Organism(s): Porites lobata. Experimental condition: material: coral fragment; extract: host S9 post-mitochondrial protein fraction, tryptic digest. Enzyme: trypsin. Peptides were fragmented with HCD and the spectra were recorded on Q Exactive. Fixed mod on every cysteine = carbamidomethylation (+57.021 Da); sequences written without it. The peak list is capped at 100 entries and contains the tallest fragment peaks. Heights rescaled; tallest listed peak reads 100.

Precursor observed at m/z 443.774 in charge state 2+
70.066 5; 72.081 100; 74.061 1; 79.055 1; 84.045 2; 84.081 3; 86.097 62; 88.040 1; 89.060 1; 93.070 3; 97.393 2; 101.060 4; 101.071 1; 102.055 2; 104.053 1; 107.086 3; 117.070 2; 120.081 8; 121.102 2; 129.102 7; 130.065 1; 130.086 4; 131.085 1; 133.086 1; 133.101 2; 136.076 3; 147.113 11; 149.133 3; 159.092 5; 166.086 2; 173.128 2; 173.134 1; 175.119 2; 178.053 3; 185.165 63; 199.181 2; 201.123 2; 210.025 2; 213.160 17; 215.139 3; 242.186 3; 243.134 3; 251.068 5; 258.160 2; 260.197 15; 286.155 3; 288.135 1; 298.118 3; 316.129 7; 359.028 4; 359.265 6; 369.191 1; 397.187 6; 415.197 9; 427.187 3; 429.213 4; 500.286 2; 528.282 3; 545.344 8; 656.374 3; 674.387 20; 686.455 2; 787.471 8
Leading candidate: VLEWVLK, 99%
Elemental formula: C44H71N9O10
Protein match: phosphoenolpyruvate carboxykinase (GTP) (PLOB_00004381, A0ABN8QBF0)
Protein positions: 539-545
Organism: Porites lobata
Order not shown by the fragments: none
Interpreted peaks: 72.08 imm V, 84.05 imm E-H2O, 84.08 imm K-NH3, 86.10 imm L/I, 102.06 imm E, 129.10 y1-H2O, 130.09 y1-NH3, 147.11 y1, 159.09 imm W, 185.17 a2, 213.16 b2, 215.14 int(LE-CO), 242.19 y2-H2O, 243.13 int(LE), 258.16 int(WV-CO), 260.20 y2, 286.16 int(WV), 288.14 int(EW-CO), 298.12 int(EW-H2O), 316.13 int(EW), 359.27 y3, 397.19 int(EWV-H2O), 415.20 int(EWV), 429.21 int(LEW), 500.29 a4, 528.28 b4, 545.34 y4, 656.37 y5-H2O, 674.39 y5, 787.47 y6